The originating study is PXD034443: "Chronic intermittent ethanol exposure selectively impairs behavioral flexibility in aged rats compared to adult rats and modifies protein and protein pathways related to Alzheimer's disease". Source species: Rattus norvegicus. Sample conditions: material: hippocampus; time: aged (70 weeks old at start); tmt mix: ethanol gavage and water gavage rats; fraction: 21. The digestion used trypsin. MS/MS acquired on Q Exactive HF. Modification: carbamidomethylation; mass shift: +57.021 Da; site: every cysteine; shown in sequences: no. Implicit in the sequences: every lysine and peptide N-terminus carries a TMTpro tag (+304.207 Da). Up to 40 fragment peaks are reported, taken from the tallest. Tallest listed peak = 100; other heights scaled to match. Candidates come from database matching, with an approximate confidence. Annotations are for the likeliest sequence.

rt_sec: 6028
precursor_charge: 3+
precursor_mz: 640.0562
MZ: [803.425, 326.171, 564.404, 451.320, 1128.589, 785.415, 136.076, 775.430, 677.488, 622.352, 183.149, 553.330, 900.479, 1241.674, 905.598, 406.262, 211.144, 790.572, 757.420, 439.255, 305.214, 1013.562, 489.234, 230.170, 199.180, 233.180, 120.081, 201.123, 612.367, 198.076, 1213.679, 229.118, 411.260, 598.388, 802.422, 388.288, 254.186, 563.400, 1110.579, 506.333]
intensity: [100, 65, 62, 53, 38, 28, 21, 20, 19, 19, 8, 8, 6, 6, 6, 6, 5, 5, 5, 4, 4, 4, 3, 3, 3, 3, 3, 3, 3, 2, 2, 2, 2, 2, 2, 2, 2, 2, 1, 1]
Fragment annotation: 451.320 y1 +K | 564.404 y2 +L | 677.488 y3 +L | 790.572 y4 +L | 905.598 y5 +D | 406.262 b1 +T | 553.330 b2 +F | 803.425 b4 +SY | 900.479 b5 +P | 1013.562 b6 +L | 1128.589 b7 +D | 1241.674 b8 +L | 622.352 b3-H2O | 785.415 b4-H2O | 1110.579 b7-H2O | 612.367 a3 | 775.430 a4 | 1213.679 a8 | 183.149 int. PL-CO | 201.123 int. LD-CO | 211.144 int. PL | 229.118 int. LD | 326.171 int. PLD | 439.255 int. PLDL | 489.234 int. YPLD | 120.081 F immonium | 136.076 Y immonium | 305.214 whole tag
Likeliest peptide: TFSYPLDLLLK
Probability: 99%
Could also be: -
Modifications: only the fixed ones; Calculated monoisotopic mass: 1917.1472 Da; Error: -0.2 ppm; Share of listed intensity explained: 95%; Cleavages seen: 9 of 10; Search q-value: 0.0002; Residues whose order the peaks leave open: S3-Y4